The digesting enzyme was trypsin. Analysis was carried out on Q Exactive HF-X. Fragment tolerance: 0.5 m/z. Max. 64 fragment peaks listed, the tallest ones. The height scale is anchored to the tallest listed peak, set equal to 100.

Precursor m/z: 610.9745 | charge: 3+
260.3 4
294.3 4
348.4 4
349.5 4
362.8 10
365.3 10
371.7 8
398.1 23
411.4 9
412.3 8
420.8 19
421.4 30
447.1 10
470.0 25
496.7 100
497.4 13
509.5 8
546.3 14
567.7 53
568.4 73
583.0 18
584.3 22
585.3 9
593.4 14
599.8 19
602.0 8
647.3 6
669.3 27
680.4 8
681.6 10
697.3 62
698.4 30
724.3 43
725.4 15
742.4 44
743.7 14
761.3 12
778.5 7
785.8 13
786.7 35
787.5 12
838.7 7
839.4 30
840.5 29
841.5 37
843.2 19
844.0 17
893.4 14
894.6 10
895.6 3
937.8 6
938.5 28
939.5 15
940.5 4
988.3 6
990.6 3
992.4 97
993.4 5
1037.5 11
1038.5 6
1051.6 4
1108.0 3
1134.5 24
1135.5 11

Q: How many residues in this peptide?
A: 15 amino acid residues.

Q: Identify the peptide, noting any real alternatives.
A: VC[Carbamidomethyl]PINLPVVDWEFDK
Confidence: 99%

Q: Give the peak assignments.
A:
260.3  b2
362.8  y5++
398.1  b7++
447.1  b8++
470.0  y7++ or b4
496.7  b9++
567.7  y9++
584.3  b5
585.3  b5 isotope
647.3  b11++
669.3  a6
681.6  y11++
697.3  b6
698.4  b6 isotope
724.3  y5
725.4  y5 isotope
786.7  y13++
839.4  y6
843.2  b14++
893.4  b8
894.6  b8 isotope
938.5  y7
939.5  y7 isotope
992.4  b9
993.4  b9 isotope
1037.5  y8
1038.5  y8 isotope
1134.5  y9
1135.5  y9 isotope

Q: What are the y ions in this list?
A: y5, y6, y7, y8, y9, y11 and y13.